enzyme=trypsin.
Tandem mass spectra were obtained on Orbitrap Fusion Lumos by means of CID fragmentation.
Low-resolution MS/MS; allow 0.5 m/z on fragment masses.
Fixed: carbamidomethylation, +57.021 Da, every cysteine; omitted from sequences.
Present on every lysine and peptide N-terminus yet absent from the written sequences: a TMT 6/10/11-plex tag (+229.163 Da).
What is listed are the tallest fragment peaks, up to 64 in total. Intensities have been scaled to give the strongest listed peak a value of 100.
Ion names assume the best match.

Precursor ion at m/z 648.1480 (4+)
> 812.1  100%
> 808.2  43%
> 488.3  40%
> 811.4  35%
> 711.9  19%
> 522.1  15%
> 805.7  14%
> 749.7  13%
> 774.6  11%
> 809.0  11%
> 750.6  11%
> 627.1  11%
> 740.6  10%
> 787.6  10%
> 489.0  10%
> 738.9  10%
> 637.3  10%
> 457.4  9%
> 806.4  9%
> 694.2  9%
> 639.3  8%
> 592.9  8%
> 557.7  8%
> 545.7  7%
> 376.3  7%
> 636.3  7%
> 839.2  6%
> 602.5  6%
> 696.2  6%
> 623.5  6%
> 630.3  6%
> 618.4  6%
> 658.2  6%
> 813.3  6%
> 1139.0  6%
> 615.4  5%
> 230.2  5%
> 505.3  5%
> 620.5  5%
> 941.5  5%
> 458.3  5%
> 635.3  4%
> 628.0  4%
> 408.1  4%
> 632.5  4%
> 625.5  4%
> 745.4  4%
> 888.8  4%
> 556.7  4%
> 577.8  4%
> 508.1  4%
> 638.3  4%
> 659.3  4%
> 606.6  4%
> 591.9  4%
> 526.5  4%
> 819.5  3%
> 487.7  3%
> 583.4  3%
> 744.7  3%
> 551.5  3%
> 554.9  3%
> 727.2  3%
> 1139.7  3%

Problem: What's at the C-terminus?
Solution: The residue is lysine (K).

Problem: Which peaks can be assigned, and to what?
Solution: y1+ +K (376.3) | y2+ +E (505.3) | y3+ +L (618.4) | y9++ (774.6) | y10++ +E (839.2) | y11++ +V (888.8) | y11+++ (592.9) | y12+++ +K (711.9) | b5++ (522.1) | b7++ +AC (637.3) | b8++ +L (694.2) | b10++ +LD (808.2) | b2+ or b4++ (457.4) | y4++ or y2-NH3+ (488.3) | y8++ or b13+++ (738.9)

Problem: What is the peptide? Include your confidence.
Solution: LNKVEACLLDKLEK (almost certain)

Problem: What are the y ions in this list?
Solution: y1, y2, y3, y9, y10, y11 and y12.

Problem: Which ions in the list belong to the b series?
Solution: b5, b7, b8 and b10.